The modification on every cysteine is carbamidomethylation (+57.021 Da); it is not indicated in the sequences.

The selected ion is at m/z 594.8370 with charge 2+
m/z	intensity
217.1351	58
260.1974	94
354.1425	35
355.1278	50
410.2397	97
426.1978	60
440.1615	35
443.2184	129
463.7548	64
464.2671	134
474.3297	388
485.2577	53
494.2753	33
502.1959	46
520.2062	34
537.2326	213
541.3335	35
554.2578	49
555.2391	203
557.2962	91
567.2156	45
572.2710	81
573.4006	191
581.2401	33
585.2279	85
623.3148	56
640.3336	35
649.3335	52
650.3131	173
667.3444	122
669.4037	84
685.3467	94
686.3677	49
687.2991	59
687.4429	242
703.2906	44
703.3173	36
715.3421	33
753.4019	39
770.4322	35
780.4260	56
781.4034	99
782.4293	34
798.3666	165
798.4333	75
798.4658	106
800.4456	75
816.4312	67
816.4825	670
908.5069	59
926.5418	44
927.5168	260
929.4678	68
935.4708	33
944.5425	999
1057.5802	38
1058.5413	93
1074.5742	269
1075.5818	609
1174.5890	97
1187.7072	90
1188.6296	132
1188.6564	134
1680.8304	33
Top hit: IMQENVTLIK
Probability: 0.99
Calculated mass: 1187.6584 Da
Cleavages seen: 7 of 9
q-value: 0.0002
Measured neutral mass: 1187.659 Da
Fragment annotation: a2 217.1351, y2 260.1974, y8-NH3 2+ 464.2671, y4 474.3297, y5 573.4006, y6 687.4429, b6 715.3421, y7-H2O 798.4658, y7 816.4825, y8-NH3 927.5168, y8 944.5425, y9-H2O 1057.5802, y9 1075.5818

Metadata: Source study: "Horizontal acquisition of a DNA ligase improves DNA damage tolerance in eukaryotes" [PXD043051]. Organism(s): Adineta vaga. Recorded for this sample: material: whole animal soluble protein extract. The protease used was trypsin. Note that the instrument was timsTOF Pro.